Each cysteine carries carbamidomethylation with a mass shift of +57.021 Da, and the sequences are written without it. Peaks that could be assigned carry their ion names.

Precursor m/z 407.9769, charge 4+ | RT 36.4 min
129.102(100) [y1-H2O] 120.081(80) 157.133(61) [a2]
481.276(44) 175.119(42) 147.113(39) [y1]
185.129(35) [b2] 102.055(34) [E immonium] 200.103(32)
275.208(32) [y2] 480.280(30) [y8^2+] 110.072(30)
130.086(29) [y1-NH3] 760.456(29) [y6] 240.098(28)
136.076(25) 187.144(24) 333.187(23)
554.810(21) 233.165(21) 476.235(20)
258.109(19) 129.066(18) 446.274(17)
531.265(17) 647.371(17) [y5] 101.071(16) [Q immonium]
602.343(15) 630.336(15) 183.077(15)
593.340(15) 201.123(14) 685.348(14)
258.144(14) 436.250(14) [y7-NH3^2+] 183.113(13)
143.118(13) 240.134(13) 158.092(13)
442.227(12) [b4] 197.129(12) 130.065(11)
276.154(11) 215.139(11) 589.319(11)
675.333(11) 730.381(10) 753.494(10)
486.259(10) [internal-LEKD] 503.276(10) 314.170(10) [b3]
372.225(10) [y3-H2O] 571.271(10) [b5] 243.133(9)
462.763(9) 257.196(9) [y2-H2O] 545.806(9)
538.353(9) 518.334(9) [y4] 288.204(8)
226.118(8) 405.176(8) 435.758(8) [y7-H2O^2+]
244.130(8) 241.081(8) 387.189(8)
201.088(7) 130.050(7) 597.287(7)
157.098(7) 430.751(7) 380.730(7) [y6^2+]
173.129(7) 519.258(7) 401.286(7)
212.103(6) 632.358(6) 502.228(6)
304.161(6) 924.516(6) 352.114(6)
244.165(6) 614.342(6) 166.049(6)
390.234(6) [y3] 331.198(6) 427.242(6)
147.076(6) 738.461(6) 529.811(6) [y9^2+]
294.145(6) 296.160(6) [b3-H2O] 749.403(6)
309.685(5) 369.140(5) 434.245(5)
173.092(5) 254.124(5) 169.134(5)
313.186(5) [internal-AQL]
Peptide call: ALEQEVAQLEKDKK (firm, 99%)
PTMs: none; Calculated mass: 1627.8781 Da; Explained intensity: 36%; Observed mass: 1627.878 Da; Residues the ladder does not order: A1-L2, A7-Q8

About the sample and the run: The sample was sourced from Homo sapiens. Proteolysis was carried out with trypsin. Fragmented by HCD.